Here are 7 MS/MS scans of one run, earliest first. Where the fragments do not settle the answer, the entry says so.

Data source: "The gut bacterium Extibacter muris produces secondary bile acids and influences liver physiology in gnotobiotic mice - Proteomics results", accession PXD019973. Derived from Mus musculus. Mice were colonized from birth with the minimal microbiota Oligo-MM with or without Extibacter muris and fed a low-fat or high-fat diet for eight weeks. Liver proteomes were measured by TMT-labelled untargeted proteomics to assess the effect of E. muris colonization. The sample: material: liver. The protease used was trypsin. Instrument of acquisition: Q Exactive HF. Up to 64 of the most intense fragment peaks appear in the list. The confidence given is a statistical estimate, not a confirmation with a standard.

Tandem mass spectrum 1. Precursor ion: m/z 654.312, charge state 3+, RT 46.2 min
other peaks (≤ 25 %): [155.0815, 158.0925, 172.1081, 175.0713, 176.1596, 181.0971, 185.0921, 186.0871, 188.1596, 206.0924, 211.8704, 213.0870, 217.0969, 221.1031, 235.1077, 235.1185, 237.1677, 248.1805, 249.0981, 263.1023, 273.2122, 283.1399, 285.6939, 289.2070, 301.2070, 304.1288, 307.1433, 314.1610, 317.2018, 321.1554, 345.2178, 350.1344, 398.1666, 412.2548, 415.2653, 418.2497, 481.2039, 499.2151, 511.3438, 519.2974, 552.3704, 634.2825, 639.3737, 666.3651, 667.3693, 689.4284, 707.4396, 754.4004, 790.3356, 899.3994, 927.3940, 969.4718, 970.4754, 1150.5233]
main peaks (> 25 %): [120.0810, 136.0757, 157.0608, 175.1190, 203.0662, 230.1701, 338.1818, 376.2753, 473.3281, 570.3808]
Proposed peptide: SDFDPGQDTYQHPPK[+229.1629]
Confidence: 0.99
Matched peaks: 376.2753 = y1, 473.3281 = y2, 237.1677 = y2++, 570.3808 = y3, 285.6939 = y3++, 707.4396 = y4, 418.2497 = y5++, 203.0662 = b2, 350.1344 = b3, 552.3704 = y3-H2O, 689.4284 = y4-H2O, 175.0713 = a2, 155.0815 = internal-PG, 158.0925 = internal-GQ-CO, 185.0921 = internal-DP-CO, 186.0871 = internal-GQ, 213.0870 = internal-DP, 235.1077 = internal-DF-CO, 235.1185 = internal-HP, 263.1023 = internal-DF, 283.1399 = internal-PGQ, 398.1666 = internal-DPGQ, 499.2151 = internal-PGQDT, 120.0810 = F immonium, 136.0757 = Y immonium, 230.1701 = cleaved tag

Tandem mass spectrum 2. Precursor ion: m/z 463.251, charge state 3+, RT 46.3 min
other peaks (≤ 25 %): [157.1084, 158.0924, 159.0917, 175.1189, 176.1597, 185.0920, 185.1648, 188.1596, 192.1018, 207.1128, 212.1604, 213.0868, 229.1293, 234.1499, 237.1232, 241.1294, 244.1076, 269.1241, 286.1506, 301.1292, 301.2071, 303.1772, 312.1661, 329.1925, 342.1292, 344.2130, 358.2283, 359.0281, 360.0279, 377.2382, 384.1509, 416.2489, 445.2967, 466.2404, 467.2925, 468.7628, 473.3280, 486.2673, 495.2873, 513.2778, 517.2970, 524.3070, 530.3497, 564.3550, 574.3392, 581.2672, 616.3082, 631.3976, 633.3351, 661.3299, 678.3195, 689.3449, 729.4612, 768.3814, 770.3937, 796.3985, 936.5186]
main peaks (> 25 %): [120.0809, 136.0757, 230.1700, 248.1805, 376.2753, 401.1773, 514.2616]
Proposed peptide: REDIFYTSK[+229.1629]
Confidence: 0.99
Matched peaks: 376.2753 = y1, 564.3550 = y3, 286.1506 = b2, 401.1773 = b3, 514.2616 = b4, 661.3299 = b5, 445.2967 = y2-H2O, 269.1241 = b2-NH3, 384.1509 = b3-NH3, 486.2673 = a4, 633.3351 = a5, 120.0809 = F immonium, 136.0757 = Y immonium, 230.1700 = cleaved tag

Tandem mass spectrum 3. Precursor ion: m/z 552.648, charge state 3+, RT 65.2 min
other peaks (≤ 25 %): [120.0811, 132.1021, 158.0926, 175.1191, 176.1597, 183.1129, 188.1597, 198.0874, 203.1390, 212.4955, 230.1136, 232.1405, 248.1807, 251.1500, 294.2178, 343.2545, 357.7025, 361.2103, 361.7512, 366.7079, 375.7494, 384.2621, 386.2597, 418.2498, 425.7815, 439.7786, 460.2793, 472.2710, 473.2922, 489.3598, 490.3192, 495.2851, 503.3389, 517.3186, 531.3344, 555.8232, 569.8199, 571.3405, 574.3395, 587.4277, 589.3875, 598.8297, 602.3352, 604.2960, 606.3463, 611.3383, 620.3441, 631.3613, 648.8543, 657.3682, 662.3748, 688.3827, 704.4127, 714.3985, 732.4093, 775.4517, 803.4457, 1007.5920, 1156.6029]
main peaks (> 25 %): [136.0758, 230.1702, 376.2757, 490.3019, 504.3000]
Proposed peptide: [+229.1629]-K[+229.1629]YQEMTGQVL via the M+1 peak
Confidence: 0.99
Matched peaks: 132.1021 = y1, 587.4277 = b1, 294.2178 = b1++, 375.7494 = b2++, 439.7786 = b3++, 1007.5920 = b4, 504.3000 = b4++, 569.8199 = b5++, 620.3441 = b6++, 648.8543 = b7++, 611.3383 = b6-H2O++, 136.0758 = Y immonium, 230.1702 = cleaved tag

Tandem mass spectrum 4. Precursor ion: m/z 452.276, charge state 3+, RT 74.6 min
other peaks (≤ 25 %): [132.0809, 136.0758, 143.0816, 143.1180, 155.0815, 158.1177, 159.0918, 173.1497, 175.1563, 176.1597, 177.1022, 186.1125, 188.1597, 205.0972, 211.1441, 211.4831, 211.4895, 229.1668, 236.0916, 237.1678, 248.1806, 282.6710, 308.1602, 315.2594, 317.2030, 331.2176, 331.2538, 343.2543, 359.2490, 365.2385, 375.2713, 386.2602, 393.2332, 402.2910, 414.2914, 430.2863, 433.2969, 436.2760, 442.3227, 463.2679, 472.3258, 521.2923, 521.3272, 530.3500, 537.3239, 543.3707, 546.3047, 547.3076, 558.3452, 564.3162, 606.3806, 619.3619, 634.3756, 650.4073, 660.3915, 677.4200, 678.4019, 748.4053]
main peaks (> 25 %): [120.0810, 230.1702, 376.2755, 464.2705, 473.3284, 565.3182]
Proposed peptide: [+229.1629]-YATLFGPK[+229.1629]
Confidence: 0.99
Matched peaks: 376.2755 = y1, 473.3284 = y2, 237.1678 = y2++, 530.3500 = y3, 677.4200 = y4, 393.2332 = b1, 464.2705 = b2, 565.3182 = b3, 678.4019 = b4, 359.2490 = y1-NH3, 547.3076 = b3-H2O, 660.3915 = b4-H2O, 365.2385 = a1, 436.2760 = a2, 537.3239 = a3, 650.4073 = a4, 155.0815 = internal-GP, 177.1022 = internal-FG-CO, 205.0972 = internal-FG, 120.0810 = F immonium, 136.0758 = Y immonium, 230.1702 = cleaved tag

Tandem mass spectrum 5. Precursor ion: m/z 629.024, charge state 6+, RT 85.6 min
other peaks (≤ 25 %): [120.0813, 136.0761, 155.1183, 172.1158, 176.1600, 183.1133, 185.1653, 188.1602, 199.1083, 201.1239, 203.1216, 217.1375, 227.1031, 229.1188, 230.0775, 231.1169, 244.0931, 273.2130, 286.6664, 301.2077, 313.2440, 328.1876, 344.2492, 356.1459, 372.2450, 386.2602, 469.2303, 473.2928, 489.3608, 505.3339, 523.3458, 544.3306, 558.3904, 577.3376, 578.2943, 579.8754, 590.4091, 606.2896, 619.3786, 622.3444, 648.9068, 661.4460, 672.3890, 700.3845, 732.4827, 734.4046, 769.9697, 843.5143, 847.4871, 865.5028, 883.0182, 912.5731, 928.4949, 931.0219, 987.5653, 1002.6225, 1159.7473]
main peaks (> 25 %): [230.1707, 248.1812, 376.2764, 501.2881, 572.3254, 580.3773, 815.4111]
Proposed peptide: [+229.1629]-AAEAGADLVMLDNFK[+229.1629]PEELHPTAATLK[+229.1629]AR via the M+2 peak
Confidence: 0.80
Matched peaks: 301.2077 = b1, 372.2450 = b2, 501.2881 = b3, 572.3254 = b4, 700.3845 = b6, 815.4111 = b7, 928.4949 = b8, 273.2130 = a1, 344.2492 = a2, 473.2928 = a3, 544.3306 = a4, 672.3890 = a6, 244.0931 = internal-GAD, 328.1876 = internal-DLV, 356.1459 = internal-PEE, 469.2303 = internal-PEEL, 606.2896 = internal-PEELH, 619.3786 = internal-NFK[+229.1629], 734.4046 = internal-DNFK[+229.1629], 120.0813 = F immonium, 230.1707 = cleaved tag

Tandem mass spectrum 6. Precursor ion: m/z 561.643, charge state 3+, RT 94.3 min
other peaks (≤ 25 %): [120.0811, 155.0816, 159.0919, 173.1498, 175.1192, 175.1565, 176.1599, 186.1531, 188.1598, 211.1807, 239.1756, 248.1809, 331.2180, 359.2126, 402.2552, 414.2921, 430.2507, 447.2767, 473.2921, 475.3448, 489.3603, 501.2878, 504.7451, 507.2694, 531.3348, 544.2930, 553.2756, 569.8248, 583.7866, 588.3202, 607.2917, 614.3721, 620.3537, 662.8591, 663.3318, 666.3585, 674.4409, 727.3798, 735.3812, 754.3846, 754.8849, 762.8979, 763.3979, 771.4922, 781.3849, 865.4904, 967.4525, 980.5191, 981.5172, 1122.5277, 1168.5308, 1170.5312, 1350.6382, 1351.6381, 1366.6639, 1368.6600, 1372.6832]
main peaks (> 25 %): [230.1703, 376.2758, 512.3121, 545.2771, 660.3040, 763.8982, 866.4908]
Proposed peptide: no confident match

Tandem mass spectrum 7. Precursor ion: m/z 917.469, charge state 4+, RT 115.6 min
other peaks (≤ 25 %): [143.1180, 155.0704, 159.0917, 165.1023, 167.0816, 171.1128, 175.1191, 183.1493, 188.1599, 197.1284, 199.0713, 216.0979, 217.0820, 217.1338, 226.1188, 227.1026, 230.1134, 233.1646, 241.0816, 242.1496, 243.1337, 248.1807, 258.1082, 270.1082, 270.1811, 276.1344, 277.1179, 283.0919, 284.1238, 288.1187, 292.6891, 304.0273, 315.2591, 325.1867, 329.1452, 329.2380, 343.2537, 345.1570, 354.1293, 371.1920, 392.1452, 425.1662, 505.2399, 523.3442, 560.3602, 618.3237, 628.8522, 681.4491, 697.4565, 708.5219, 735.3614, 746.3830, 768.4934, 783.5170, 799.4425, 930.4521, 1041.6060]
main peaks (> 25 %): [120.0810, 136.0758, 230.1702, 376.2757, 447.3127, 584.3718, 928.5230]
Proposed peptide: FQSAAIGALQEASEAYLVGLFEDTNLC[+57.0215]AIHAK[+229.1629]
Confidence: 0.90
Matched peaks: 376.2757 = y1, 447.3127 = y2, 584.3718 = y3, 292.6891 = y3++, 697.4565 = y4, 768.4934 = y5, 928.5230 = y6, 1041.6060 = y7, 628.8522 = y9++, 276.1344 = b2, 505.2399 = b5, 618.3237 = b6, 746.3830 = b8, 345.1570 = b3-H2O, 143.1180 = internal-IG-CO, 171.1128 = internal-IG, 199.0713 = internal-SE-H2O, 216.0979 = internal-QS, 217.0820 = internal-SE, 230.1134 = internal-SAA, 242.1496 = internal-LQ, 258.1082 = internal-QE, 270.1082 = internal-EAS-H2O, 270.1811 = internal-LVG, 277.1179 = internal-FE, 288.1187 = internal-EAS, 329.1452 = internal-QEA, 371.1920 = internal-LQE, 392.1452 = internal-FED, 120.0810 = F immonium, 136.0758 = Y immonium, 230.1702 = cleaved tag